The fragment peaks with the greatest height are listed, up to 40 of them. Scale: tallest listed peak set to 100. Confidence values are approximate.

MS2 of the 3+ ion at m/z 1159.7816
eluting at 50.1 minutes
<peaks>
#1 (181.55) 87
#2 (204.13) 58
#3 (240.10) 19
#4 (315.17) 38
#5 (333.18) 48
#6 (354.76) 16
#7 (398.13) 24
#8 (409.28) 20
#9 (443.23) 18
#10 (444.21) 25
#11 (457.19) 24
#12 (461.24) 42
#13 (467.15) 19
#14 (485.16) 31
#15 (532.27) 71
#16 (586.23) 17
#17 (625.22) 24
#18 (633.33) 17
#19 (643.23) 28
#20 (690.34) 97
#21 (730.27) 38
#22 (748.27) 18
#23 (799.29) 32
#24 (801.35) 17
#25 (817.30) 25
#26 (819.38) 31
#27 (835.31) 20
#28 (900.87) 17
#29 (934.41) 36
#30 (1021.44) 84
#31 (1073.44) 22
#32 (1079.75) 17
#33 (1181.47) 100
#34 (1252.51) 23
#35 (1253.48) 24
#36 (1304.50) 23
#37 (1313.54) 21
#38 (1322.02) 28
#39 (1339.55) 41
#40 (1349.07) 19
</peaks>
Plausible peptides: {"EGGGDSSASSPTEEEQEQGEM[+15.9949]SAC[+57.0215]SDEGTAQEGK": "90%"}
Modified residues: oxidation on M21 and carbamidomethylation on C24
Elemental formula: C131H205N39O68S2
Theoretical neutral mass: 3476.3224 Da
Matched intensity: 74%
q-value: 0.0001
Protein match: MARCKS-related protein (Marcksl1, P28667)
Observed mass: 3476.323 Da
Residues whose order the peaks leave open: E1-S9, P11-E17, Q18-M21, G33-K34
Marked peaks: y2 204.13, y3-H2O 315.17, y3 333.18, b5-H2O 398.13, y4-H2O 443.23, y4-NH3 444.21, int. PTEE 457.19, y4 461.24, b6-H2O 485.16, y5 532.27, int. PTEEE 586.23, y6 633.33, b8-H2O 643.23, y7 690.34, b9-H2O 730.27, b9 748.27, b10-H2O 817.30, y8 819.38, b10 835.31, y17++ 900.87, y9 934.41, y10 1021.44, y11 1181.47, y12 1252.51, y24++ 1322.02, y13 1339.55

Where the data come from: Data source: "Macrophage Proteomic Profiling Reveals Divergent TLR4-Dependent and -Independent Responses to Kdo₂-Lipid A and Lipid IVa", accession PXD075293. The sample derives from Mus musculus. Sample details: strain: immortalized bone-marrow-derived macrophages (iBMDM); material: cells; genotype: wild type; treatment: Pam3CSK4 priming then transfected Kdo2-lipid A (double stimulation); time: 6 h priming then 24 h transfection. Protein cleavage by trypsin. Note that the data were acquired on LTQ Orbitrap Elite with HCD fragmentation.